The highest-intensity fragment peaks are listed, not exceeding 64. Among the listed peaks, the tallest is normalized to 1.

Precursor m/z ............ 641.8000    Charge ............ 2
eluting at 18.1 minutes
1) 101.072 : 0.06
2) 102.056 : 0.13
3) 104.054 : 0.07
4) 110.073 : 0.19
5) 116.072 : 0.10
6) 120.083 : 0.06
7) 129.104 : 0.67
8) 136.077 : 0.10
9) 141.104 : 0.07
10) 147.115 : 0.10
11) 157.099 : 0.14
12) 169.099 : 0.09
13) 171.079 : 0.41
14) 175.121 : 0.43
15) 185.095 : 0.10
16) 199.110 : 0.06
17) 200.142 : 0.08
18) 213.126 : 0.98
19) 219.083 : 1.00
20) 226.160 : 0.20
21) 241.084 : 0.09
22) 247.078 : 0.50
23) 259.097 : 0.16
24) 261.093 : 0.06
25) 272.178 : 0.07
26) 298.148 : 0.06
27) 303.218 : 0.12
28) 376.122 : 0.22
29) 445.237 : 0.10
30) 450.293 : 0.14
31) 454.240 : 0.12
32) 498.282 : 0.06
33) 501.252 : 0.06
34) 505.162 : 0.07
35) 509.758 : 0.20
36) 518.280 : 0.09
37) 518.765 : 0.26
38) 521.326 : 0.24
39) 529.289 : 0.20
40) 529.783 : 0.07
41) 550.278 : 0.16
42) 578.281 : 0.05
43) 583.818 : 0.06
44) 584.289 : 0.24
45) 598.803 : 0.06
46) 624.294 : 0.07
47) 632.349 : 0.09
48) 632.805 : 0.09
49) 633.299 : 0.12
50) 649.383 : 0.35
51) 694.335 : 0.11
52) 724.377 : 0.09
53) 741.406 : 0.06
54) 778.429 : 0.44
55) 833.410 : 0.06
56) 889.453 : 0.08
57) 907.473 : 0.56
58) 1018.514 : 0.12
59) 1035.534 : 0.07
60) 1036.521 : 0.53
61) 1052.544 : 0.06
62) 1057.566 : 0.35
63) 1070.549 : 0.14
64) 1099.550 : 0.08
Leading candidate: DMEEEQAFKR
How sure: 0.99
Mods: none; Chemical formula: C53H83N15O20S; Theoretical neutral mass: 1281.5660 Da; Precursor error: +15.2 ppm; Intensity explained: 52%; Bonds covered: 9 of 9; Protein: Heterogeneous nuclear ribonucleoprotein K (HNRNPK, P61978); Position in protein: 26-35; Protein's organism: Homo sapiens; Measured neutral mass: 1281.585 Da
Annotation:
  101.072 imm. Q
  102.056 imm. E
  104.054 imm. M
  120.083 imm. F
  175.121 y1
  219.083 a2
  241.084 internal EE-H2O
  247.078 b2
  259.097 internal EE
  261.093 internal ME
  303.218 y2
  376.122 b3
  445.237 y7-H2O++
  450.293 y3
  454.240 y7++
  505.162 b4
  509.758 y8-H2O++
  518.765 y8++
  521.326 y4
  584.289 y9++
  649.383 y5
  778.429 y6
  907.473 y7
  1018.514 y8-H2O
  1036.521 y8

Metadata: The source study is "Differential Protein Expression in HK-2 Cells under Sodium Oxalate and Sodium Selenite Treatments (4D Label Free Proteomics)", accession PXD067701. The sample was taken from Homo sapiens. Enzymatic digestion was performed using trypsin. Mass spectrometer Q Exactive, fragmentation HCD.